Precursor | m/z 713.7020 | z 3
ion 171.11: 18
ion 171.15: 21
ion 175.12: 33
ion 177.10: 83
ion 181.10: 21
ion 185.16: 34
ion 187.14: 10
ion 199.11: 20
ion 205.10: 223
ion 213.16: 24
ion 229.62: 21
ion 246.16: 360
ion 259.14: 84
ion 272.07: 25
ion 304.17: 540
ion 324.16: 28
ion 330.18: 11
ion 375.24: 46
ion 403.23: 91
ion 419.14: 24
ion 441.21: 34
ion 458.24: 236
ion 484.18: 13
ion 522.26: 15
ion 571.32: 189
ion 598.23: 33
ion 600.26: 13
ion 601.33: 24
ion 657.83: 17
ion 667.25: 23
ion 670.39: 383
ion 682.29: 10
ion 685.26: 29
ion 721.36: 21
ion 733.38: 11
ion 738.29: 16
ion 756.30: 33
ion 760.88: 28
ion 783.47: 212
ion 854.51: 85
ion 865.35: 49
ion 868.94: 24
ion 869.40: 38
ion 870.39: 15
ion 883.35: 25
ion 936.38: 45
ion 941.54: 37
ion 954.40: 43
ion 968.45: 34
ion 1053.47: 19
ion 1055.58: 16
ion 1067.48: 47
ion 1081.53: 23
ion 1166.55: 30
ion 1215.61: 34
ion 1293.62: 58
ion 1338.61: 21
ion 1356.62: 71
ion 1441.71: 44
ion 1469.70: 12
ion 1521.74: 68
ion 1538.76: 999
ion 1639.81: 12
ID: GFVVPTPPEC[Carbamidomethyl]NSAIVLPDAR
Conf.: 0.99
Modified residues: carbamidomethylation on C10
Elemental formula: C95H151N25O29S
Calculated mass: 2138.0830 Da
Mass error: +0.5 ppm
Explained intensity: 85%
Backbone bonds with an ion: 17 of 19
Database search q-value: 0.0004
Protein: Uncharacterized protein (NEMVEDRAFT_v1g247592, A7SV43)
Species: Nematostella vectensis
Fragment assignments: 171.11 = PT-CO internal, 175.12 = y1, 177.10 = a2, 181.10 = y3 2+, 185.16 = IV-CO internal, 199.11 = PT internal, 205.10 = b2, 213.16 = IV internal, 229.62 = y4 2+, 246.16 = y2, 304.17 = b3, 324.16 = PPE internal, 375.24 = a4, 403.23 = b4, 441.21 = y4-NH3, 458.24 = y4, 484.18 = PPEC[Carbamidomethyl] internal, 522.26 = PTPPE internal, 571.32 = y5, 598.23 = PPEC[Carbamidomethyl]N internal, 601.33 = b6, 670.39 = y6, 682.29 = PTPPEC[Carbamidomethyl] internal, 685.26 = PPEC[Carbamidomethyl]NS internal, 721.36 = y13 2+, 760.88 = y14-H2O 2+, 783.47 = y7, 854.51 = y8, 868.94 = y16 2+, 941.54 = y9, 1055.58 = y10, 1215.61 = y11, 1338.61 = b13-H2O, 1356.62 = b13, 1441.71 = y13, 1469.70 = b14, 1521.74 = y14-NH3, 1538.76 = y14, 1639.81 = y15

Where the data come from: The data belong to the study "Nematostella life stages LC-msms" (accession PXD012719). Species sampled: Nematostella vectensis. The sample was digested using trypsin. Tandem mass spectra were obtained on Q Exactive. Charge deconvolution was applied to those fragments whose charge was readable.